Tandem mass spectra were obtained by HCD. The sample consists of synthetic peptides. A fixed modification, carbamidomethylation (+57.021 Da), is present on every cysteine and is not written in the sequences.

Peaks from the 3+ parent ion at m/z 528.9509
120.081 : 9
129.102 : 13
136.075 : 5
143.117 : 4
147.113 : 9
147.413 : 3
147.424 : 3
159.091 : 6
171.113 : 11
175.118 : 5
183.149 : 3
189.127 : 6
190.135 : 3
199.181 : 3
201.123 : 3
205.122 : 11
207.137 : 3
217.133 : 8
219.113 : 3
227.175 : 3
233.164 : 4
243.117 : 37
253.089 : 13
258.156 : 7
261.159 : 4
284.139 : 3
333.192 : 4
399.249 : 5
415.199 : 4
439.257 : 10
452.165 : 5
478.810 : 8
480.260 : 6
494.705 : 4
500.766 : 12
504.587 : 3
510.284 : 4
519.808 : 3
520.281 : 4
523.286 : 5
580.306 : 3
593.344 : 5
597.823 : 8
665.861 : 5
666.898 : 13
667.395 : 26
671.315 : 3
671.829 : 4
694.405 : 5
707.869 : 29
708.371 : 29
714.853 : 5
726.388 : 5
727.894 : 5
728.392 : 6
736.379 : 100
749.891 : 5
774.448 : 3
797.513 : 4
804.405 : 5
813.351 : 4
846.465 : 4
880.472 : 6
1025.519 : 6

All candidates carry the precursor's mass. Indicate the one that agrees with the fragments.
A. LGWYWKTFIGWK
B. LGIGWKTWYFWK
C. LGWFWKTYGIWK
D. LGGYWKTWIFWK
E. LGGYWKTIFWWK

It is D, LGGYWKTWIFWK. A count of matched b and y ions gives 5 for A, 7 for B, 5 for C, 9 for D and 7 for E.

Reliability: 99%
Assignments:
120.081,F immonium
129.102,y1-18
136.075,Y immonium
143.117,a2
147.113,y1
159.091,W immonium
171.113,b2
333.192,y2
480.260,y3
593.344,y4
597.823,y8^2
707.869,y10^2
708.371,y10^2+i
736.379,y11^2
880.472,y6